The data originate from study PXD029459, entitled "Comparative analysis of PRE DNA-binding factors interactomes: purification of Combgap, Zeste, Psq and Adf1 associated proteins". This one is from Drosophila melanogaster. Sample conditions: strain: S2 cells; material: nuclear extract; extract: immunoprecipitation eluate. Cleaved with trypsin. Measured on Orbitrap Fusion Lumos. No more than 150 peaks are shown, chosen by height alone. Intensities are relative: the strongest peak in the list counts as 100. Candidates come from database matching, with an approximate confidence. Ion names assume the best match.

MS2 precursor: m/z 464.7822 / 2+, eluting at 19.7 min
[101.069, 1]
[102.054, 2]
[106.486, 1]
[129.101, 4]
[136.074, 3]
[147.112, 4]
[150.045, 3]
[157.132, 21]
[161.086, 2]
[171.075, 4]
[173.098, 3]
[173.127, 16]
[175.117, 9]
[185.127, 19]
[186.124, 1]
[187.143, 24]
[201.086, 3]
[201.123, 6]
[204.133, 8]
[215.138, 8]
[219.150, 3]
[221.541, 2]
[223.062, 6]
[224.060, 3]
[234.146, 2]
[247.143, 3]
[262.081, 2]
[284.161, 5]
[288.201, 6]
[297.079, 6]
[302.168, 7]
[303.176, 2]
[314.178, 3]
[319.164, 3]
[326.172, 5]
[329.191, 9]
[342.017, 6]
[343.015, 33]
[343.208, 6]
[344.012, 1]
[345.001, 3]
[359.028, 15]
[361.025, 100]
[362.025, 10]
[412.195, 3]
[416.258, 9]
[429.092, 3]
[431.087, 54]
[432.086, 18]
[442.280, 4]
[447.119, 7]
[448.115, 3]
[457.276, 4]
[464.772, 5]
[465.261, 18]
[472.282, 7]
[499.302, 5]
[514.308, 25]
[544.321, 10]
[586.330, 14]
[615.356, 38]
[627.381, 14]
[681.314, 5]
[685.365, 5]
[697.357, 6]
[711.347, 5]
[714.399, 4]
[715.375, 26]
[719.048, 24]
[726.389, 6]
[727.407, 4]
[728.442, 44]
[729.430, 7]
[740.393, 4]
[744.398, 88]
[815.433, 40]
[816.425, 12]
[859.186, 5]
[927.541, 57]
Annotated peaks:
175.117 → y1+
329.191 → y3+
514.308 → y5+
627.381 → y6+
728.442 → y7+
201.123 → b2+
302.168 → b3+
472.282 → b5+
284.161 → b3-H2O+
173.127 → a2+
Peptide: SITLGKPGR (almost certain)
Mods: none
Molecular formula: C40H73N13O12
Measured neutral mass: 927.550 Da
Residues the ladder does not order: S1-I2, P7-G8